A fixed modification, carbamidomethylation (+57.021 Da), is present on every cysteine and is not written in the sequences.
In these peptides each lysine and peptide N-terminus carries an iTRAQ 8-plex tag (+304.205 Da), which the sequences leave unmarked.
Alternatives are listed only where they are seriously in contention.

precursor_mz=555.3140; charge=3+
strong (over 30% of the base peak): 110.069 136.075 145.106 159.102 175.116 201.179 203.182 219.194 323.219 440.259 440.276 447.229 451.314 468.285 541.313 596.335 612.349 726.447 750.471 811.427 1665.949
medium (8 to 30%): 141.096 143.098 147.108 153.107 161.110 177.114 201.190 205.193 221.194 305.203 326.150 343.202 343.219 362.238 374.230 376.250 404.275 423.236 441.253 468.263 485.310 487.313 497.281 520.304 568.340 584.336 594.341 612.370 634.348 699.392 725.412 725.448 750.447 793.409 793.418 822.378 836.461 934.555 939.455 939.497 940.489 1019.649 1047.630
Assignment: YQQSQLATPPAR - 99%
Mods: only the fixed ones; Chemical formula: C66[13C]7H118N21[15N]O22; Theoretical neutral mass: 1662.8996 Da; Mass error: +12.3 ppm; Explained intensity: 33%; Backbone bonds with an ion: 8 of 11; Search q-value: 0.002; Residues the ladder does not order: Q3-S4, P9-A11
Assignments: 175.12 is y1, 440.26 is y4, 541.31 is y5, 612.35 is y6, 468.29 is b1, 596.34 is b2, 811.43 is b4, 939.50 is b5, 423.24 is y4-NH3, 594.34 is y6-H2O, 836.46 is y8-NH3, 793.42 is b4-H2O, 440.28 is a1, 568.34 is a2, 136.08 is Y immonium

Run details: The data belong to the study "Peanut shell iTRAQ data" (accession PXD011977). Sample species: Arachis hypogaea. Conditions of this sample: run type: fraction series; material: shell; extract: high-pH reversed-phase peptide fraction; itraq channels: mixed treatment conditions. Digestion enzyme: trypsin. The spectra were recorded on TripleTOF 5600.